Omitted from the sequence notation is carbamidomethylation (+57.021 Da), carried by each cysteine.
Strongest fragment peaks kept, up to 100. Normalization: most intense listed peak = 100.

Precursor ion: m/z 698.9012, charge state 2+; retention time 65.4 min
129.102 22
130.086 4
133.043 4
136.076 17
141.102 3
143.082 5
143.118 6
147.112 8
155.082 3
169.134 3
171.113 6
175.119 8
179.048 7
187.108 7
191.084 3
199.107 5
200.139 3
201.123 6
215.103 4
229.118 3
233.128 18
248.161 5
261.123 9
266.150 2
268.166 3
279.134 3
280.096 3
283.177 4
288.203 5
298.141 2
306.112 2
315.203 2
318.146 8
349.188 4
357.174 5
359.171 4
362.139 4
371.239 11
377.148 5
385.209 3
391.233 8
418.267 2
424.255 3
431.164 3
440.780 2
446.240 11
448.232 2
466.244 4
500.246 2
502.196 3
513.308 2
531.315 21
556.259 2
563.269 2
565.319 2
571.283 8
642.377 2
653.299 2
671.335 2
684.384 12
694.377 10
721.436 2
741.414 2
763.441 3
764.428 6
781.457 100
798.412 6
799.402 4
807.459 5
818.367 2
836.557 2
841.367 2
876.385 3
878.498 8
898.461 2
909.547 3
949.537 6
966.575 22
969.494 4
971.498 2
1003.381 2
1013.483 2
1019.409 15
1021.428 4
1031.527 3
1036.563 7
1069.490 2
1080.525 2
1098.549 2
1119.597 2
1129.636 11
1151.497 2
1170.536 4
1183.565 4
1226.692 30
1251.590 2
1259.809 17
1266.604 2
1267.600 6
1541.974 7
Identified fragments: y1 at 175.119, y2 at 288.203, y7 at 781.457, y7^2 at 391.233, y8 at 909.547, y9 at 966.575, y10 at 1129.636, y10^2 at 565.319, y11 at 1226.692, b2 at 171.113, b3 at 268.166, y7-H2O at 763.441, y7-NH3 at 764.428, y9-NH3 at 949.537, a2 at 143.118, int GKP at 283.177, int PYG at 318.146, int YGK at 349.188, int PYGK at 446.240, Y immonium at 136.076
Proposed sequence: GIPYGKPPLGELR - confident, 99%
Modifications: none | Molecular formula: C65H105N17O17 | Precursor mass error: +0.3 ppm | Backbone bonds with an ion: 7 of 12 | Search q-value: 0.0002 | Neutral mass: 1395.788 Da | Order not shown by the fragments: G1-I2, P7-E11
Looks chimeric with: DVM[Oxidation]SAALYPSVTK/2 at m/z 699.35, with y1 at 147.112, b2 at 215.103, y2 at 248.161, b3 at 362.139, y5 at 531.315, y6 at 694.377, y7 at 807.459, y8 at 878.498, y10 at 1036.563, b12 at 1251.590

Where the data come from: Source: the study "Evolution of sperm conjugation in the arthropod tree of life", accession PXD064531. Conditions of this sample: organism: Cuerna striata; material: spermatostyles (pooled from several males); extract: SDS-PAGE gel slice, in-gel tryptic digest; fraction: gel slice 2. Protein cleavage by trypsin. Data acquired on Orbitrap Fusion Lumos.